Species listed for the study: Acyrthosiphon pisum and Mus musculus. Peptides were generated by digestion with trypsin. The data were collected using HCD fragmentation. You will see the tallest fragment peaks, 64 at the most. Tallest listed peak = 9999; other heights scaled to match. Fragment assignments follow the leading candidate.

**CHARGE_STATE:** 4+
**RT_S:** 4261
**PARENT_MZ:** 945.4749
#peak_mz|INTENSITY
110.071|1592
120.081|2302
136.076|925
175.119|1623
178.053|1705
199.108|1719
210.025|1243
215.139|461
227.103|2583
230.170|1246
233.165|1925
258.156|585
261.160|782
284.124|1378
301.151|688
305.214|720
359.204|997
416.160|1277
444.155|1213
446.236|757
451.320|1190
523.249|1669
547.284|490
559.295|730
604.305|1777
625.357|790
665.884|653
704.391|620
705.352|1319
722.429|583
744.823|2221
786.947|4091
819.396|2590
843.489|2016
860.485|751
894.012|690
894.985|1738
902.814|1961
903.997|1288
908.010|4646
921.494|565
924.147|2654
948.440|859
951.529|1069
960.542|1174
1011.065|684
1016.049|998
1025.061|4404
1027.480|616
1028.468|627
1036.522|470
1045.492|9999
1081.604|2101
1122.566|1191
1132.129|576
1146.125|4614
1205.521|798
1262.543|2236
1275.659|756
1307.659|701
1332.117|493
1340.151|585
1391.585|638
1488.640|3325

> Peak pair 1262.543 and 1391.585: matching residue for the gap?
The peaks are 129.042 apart, matching glutamate (E) with residue mass 129.043.

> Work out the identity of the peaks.
- 175.119: y1+
- 359.204: y3+
- 446.236: y4+
- 547.284: y5+
- 604.305: y6+
- 705.352: y7+
- 819.396: y8+
- 948.440: y9+
- 1045.492: y10+
- 523.249: y10++
- 1205.521: y11+
- 1262.543: y12+
- 1391.585: y13+
- 1488.640: y14+
- 744.823: y14++
- 261.160: b2+
- 860.485: b13++
- 903.997: b14++
- 960.542: b15++
- 1025.061: b16++
- 1081.604: b17++
- 1146.125: b18++
- 1027.480: y10-H2O+
- 1028.468: y10-NH3+
- 894.985: b14-H2O++
- 951.529: b15-H2O++
- 1016.049: b16-H2O++
- 233.165: a2+
- 199.108: int. EP-CO
- 215.139: int. IT
- 227.103: int. EP
- 284.124: int. PEG
- 444.155: int. PEGC[Carbamidomethyl]
- 120.081: immonium F
- 305.214: cleaved tag

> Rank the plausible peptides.
FITDPGVRK[TMTpro]C[Carbamidomethyl]GALSLELEPEGC[Carbamidomethyl]PENTGTSPSR [firm, 99%]